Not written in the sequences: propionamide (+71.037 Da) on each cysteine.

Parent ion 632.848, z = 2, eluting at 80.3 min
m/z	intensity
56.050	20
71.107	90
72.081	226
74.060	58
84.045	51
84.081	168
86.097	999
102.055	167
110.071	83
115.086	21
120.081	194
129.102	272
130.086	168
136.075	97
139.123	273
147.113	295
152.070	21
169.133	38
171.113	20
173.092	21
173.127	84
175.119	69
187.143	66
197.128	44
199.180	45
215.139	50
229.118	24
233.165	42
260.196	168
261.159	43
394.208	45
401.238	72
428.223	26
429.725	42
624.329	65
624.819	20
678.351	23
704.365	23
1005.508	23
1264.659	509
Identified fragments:
- 147.113: y1 +K
- 260.196: y2 +I
- 428.223: b3 +(+43.01)-RLD
- 704.365: b5 +YI
- 1005.508: b8 +TAE
- 129.102: y1-H2O
- 130.086: y1-NH3
- 394.208: b6-H2O(2+)
- 429.725: b7-H2O(2+)
- 624.329: parent-NH3(2+)
- 173.092: int. TA
- 187.143: int. IT-CO
- 197.128: int. IT-H2O
- 215.139: int. IT
- 229.118: int. LD
- 74.060: immonium T
- 84.045: immonium E-H2O
- 84.081: immonium K-NH3
- 86.097: immonium L/I
- 102.055: immonium E
- 136.075: immonium Y
Ranked matches:
- (+43.01)-RLDYITAEIK [35%]
- IFNNKSSVDLK [15%]
- something unlisted [50%]
Different peptides fit this precursor.

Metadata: Sample species: Homo sapiens. Sample conditions: strain: SH-SY5Y; material: cell lysate tryptic digest (pooled, untreated cells); treatment: tyrosinase conversion; dose: tyrosinase:peptide 1:1. Digestion protease: trypsin. Instrument for these spectra: Q Exactive.